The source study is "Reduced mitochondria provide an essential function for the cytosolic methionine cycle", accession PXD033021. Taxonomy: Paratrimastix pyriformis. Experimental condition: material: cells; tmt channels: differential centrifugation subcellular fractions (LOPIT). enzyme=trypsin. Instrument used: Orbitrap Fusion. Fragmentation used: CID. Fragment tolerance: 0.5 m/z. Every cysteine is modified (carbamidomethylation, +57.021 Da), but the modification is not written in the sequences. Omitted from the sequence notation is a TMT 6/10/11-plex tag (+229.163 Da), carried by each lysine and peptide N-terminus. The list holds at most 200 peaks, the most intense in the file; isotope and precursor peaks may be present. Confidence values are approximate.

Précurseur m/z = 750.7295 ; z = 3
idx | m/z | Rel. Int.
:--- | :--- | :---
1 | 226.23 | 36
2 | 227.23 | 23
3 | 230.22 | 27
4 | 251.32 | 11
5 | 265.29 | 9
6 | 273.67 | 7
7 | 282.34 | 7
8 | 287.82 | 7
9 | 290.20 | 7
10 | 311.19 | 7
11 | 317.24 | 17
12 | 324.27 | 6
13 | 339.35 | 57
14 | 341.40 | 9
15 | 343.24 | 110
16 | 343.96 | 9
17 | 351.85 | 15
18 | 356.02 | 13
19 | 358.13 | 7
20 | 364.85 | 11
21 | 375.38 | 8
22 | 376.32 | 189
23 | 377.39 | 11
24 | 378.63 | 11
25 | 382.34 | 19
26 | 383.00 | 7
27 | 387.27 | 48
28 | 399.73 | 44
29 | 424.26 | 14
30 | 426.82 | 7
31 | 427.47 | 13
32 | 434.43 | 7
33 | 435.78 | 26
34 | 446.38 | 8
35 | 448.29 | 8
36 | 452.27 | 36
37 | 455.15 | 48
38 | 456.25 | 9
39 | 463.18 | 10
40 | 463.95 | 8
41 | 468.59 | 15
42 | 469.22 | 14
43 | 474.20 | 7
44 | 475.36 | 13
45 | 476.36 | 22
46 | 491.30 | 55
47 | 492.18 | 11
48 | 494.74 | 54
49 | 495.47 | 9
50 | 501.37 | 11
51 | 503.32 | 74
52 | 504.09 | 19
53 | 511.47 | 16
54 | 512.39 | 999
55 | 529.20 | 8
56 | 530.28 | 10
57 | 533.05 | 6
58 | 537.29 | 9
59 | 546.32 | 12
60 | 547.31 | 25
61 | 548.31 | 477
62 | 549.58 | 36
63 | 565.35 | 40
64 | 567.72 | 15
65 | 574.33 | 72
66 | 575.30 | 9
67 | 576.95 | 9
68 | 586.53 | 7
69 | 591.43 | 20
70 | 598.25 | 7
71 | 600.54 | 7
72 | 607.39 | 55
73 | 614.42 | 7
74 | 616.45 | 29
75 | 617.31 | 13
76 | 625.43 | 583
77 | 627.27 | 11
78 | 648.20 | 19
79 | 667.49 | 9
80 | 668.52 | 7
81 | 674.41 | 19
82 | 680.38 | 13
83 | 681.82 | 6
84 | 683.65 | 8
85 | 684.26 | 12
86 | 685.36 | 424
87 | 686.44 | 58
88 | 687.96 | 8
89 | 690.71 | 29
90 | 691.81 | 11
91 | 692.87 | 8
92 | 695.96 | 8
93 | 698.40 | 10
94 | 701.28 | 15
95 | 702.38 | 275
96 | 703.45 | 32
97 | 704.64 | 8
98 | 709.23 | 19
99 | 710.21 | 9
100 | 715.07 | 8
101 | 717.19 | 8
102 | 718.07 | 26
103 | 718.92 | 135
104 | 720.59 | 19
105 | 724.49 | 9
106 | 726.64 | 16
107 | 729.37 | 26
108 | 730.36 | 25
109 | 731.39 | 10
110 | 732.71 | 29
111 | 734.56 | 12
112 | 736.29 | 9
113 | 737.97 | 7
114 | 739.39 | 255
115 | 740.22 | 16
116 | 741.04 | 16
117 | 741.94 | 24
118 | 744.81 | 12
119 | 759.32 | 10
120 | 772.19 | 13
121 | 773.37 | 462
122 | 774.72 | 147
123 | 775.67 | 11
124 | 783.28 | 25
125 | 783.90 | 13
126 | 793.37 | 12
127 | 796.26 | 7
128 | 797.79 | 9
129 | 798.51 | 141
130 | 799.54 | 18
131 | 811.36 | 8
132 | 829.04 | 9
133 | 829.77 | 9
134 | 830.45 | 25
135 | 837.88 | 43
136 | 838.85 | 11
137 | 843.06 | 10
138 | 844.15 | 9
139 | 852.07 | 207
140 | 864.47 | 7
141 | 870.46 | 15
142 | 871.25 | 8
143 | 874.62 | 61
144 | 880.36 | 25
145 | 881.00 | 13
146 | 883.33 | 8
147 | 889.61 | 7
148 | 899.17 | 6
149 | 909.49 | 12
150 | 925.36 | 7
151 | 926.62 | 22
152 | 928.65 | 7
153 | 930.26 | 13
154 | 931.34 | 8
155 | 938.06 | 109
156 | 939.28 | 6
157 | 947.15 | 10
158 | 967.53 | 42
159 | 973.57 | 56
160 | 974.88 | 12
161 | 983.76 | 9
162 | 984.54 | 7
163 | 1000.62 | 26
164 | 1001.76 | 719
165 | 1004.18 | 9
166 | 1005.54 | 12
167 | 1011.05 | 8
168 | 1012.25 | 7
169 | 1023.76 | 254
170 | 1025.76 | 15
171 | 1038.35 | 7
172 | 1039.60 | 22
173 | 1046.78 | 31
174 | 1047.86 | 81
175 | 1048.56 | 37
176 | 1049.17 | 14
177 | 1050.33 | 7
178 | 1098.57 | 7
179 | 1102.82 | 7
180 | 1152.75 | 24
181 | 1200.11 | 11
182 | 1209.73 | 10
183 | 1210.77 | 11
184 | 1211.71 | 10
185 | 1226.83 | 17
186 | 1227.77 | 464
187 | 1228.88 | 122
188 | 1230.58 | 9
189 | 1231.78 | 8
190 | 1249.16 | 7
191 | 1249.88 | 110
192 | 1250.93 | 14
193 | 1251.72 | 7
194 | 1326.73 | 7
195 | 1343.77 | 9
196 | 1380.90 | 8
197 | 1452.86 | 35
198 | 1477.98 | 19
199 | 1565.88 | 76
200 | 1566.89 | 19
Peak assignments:
ion	m/z
y1 +K	376.32
y2 +D	491.30
y3 +G	548.31
y4 +H	685.36
y4^2+	343.24
y5 +L	798.51
y5^2+	399.73
y6 +Q	926.62
y7 +P	1023.76
y7^2+	512.39
y8 +E	1152.75
y9 +P	1249.88
y9^2+	625.43
y11^2+ +PM	739.39
y14^2+ +AQA	874.62
y15^2+ +W	967.53
b2 +SW	503.32
b3 +A	574.33
b4 +Q	702.38
b5 +A	773.37
b9	1227.77
b11 +PQ	1452.86
b12 +L	1565.88
b13^2+ +H	852.07
b15^2+ +GD	938.06
y9-H2O^2+	616.45
b11-H2O^2+	718.07
a7	973.57
b12-H2O^2+ or y12^2+	774.72
y1 13C	377.39
y2 13C	492.18
b3 13C	575.30
y4 13C	686.44
b4 13C	703.45
y5 13C	799.54
b9 13C	1228.88
y9 13C	1250.93
b12 13C	1566.89
Possible sequences:
1. SWAQAPMPEPQLHGDK [0.99]
Modified residues: only the fixed ones; Elemental formula: C95[13C]8H158N24[15N]2O28S; Precursor error: -0.1 ppm; Explained intensity: 66%; Backbone bonds with an ion: 14 of 15; Source protein: Pyruvate:ferredoxin oxidoreductase (PAPYR_7937, A0ABQ8UEB4); Neutral mass: 2249.167 Da